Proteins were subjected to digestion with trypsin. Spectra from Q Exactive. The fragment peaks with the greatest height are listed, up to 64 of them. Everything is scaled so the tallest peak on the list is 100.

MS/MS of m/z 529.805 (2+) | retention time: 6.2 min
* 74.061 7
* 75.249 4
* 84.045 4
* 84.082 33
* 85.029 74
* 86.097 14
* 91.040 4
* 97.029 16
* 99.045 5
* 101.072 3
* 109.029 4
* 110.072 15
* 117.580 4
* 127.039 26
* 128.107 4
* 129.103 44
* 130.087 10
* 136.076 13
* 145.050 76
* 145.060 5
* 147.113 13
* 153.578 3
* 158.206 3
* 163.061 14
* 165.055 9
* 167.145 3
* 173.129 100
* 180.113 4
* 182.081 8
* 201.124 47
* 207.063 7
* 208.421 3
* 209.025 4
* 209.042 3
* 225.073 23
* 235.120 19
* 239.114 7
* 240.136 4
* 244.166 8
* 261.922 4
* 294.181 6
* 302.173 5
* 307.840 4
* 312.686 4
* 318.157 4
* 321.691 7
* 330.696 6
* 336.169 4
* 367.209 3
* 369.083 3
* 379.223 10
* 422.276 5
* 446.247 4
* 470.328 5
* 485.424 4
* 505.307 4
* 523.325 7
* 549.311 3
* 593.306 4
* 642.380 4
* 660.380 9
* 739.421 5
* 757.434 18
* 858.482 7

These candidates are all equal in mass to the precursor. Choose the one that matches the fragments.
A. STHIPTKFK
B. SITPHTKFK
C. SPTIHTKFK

SITPHTKFK, candidate B. Count of matched b and y ions: 4 for A, 11 for B and 6 for C.

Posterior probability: 0.99
Explained peaks: 74.061 -> imm T; 84.082 -> imm K-17; 86.097 -> imm L/I; 110.072 -> imm H; 129.103 -> y1-18; 130.087 -> y1-17; 147.113 -> y1; 173.129 -> a2; 201.124 -> b2; 294.181 -> y2; 302.173 -> b3; 318.157 -> internal TPH-18; 321.691 -> y5-18^2; 330.696 -> y5^2; 336.169 -> internal TPH; 367.209 -> internal HTK; 379.223 -> y6^2; 422.276 -> y3; 505.307 -> y4-18; 523.325 -> y4; 642.380 -> y5-18; 660.380 -> y5; 739.421 -> y6-18; 757.434 -> y6; 858.482 -> y7